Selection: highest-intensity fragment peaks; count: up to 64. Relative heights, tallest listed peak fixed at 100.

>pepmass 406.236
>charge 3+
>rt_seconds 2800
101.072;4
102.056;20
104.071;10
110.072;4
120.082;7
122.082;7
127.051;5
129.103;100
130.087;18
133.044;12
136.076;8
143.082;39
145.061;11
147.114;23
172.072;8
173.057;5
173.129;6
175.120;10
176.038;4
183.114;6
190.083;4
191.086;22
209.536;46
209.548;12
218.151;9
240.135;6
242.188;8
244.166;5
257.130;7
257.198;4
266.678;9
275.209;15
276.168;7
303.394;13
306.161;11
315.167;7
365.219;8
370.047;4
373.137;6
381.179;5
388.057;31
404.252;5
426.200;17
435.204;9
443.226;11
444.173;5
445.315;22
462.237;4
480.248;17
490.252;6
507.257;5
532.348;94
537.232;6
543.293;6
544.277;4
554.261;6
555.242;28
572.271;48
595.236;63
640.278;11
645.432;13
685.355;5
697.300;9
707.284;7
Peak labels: imm. Q at 101.072, imm. E at 102.056, y1-18 at 129.103, y1-17 at 130.087, y1 at 147.114, b2-17 at 183.114, y2-18 at 257.198, y5^2+ at 266.678, y2 at 275.209, b3 at 315.167, DQE internal at 373.137, b4-17 at 426.200, b4 at 443.226, ADQE internal at 444.173, y4 at 445.315, y5 at 532.348, a5 at 544.277, b5-18 at 554.261, b5-17 at 555.242, b5 at 572.271, y6 at 645.432, b6 at 685.355
Interpretation: KADQEISGLKK - 99%
Mods: none | Calculated mass: 1215.6823 Da | Share of listed intensity explained: 49% | Cleavages seen: 7 of 10 | Residues the ladder does not order: K1-D3, G8-L9
Looks chimeric with: DGC(cam)DFAK, 2+, precursor 406.67. Ions: b2 at 173.057, y2 at 218.151, y3 at 365.219, y4 at 480.248, y5 at 640.278, y6 at 697.300

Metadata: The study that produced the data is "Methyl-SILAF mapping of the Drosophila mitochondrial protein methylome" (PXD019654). The sample comes from Drosophila melanogaster. Peptides were generated by digestion with trypsin. MS2 fragmentation method: HCD.